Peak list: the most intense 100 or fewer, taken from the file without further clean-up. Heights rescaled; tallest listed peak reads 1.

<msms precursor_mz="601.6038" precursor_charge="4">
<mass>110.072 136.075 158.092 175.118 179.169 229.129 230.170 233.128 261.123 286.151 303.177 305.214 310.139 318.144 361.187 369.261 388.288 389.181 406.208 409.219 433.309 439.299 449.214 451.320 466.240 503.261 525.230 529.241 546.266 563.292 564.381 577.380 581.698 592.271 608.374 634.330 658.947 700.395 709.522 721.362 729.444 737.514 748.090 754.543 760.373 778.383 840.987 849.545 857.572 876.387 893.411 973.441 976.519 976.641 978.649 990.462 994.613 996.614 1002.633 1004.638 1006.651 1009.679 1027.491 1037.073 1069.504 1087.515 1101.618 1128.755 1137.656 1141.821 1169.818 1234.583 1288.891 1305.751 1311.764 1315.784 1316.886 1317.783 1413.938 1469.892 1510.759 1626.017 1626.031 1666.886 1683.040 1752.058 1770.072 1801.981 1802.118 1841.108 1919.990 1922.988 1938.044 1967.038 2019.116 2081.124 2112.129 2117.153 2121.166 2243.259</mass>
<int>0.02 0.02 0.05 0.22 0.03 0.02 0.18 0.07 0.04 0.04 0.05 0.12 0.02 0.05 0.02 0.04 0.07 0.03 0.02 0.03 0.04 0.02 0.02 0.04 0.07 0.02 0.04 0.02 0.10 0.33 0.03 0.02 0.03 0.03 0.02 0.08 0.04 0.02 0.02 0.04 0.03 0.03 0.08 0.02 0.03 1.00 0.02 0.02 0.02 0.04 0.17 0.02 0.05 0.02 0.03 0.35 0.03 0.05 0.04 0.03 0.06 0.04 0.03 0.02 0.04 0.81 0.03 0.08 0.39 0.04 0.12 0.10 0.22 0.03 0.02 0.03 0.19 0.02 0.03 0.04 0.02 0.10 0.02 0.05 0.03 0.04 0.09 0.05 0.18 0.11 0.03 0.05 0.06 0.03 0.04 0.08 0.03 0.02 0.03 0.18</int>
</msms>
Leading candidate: [TMTpro]-K[TMTpro]K[TMTpro]FPPDGSAPYGAR, probability 0.99
Mods: a TMTpro tag on the N-terminus, a TMTpro tag on K1 and a TMTpro tag on K2 | Theoretical neutral mass: 2402.3892 Da | Precursor mass error: -1.3 ppm | Share of listed intensity explained: 66% | Bond coverage: 12 of 13 | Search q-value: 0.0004 | Protein match: Fructose-1,6-bisphosphatase 1 (Fbp1, Q9QXD6) | Precursor neutral mass: 2402.386 Da
Marked peaks:
175.118: y1
303.177: y3
466.240: y4
563.292: y5
634.330: y6
721.362: y7
361.187: y7²⁺
778.383: y8
893.411: y9
990.462: y10
1087.515: y11
1234.583: y12
1666.886: y13
737.514: b1
369.261: b1²⁺
1169.818: b2
1316.886: b3
658.947: b3²⁺
1413.938: b4
1626.017: b6
1683.040: b7
1770.072: b8
1841.108: b9
158.092: y1-NH3
229.129: y2-NH3
286.151: y3-NH3
449.214: y4-NH3
546.266: y5-NH3
760.373: y8-H2O
876.387: y9-NH3
973.441: y10-NH3
1069.504: y11-H2O
1752.058: b8-H2O
709.522: a1
1141.821: a2
1288.891: a3
233.128: int. PY-CO
261.123: int. PY
310.139: int. PPD
318.144: int. PYG
389.181: int. APYG
525.230: int. PPDGSA
136.075: Y immonium
305.214: intact tag

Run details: Sample species: Mus musculus. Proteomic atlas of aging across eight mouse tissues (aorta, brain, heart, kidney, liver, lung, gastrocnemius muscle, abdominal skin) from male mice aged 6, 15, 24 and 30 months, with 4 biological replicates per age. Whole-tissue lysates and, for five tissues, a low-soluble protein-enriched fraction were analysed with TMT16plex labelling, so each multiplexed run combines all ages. Conditions of this sample: strain: C57BL/6J; genotype: wild type; mixed in run: ages 6, 15, 24 and 30 months. Proteins were cut into peptides with trypsin. The experiment used Orbitrap Fusion Lumos as its mass spectrometer.